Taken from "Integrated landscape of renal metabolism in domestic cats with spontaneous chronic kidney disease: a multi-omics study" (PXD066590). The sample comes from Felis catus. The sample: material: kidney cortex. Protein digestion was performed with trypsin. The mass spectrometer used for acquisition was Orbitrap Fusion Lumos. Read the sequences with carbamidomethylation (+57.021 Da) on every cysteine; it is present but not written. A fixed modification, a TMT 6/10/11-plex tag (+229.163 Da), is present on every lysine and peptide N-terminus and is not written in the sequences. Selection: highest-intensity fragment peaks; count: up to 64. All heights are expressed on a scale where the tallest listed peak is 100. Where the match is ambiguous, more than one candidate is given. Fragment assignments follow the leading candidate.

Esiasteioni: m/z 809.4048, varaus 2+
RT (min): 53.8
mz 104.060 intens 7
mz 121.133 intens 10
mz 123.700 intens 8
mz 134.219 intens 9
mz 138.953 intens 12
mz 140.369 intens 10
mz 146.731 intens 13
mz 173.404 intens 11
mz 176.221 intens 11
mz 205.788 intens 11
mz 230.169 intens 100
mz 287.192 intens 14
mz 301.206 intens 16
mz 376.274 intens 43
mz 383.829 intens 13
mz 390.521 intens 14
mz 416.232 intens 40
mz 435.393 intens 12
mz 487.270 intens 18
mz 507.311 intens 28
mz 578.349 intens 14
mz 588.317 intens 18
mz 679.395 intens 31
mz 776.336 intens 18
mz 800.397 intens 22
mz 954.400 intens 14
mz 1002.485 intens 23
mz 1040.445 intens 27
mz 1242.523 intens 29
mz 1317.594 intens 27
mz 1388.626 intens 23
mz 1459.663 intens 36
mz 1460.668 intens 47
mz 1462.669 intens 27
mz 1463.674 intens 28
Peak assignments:
  230.169 tag ion
  301.206 b(1)
  376.274 y(1)
  416.232 b(2)
  487.270 b(3)
  507.311 y(2)
  578.349 y(3)
  679.395 y(4)
  776.336 b(5)
  800.397 precursor-H2O^2+
  1002.485 y(6)
  1040.445 b(7)
  1242.523 b(9)
  1317.594 y(9)
Top hit: ADAECYTAMK [99%]
Formula: C63[13C]8H114N14[15N]2O22S2
Calculated monoisotopic mass: 1616.7944 Da
Mass error: +0.4 ppm
Share of listed intensity explained: 56%
Cleavages seen: 9 of 9
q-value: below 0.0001
Source protein: Erlin (ERLIN2, A0ABI7ZYQ8)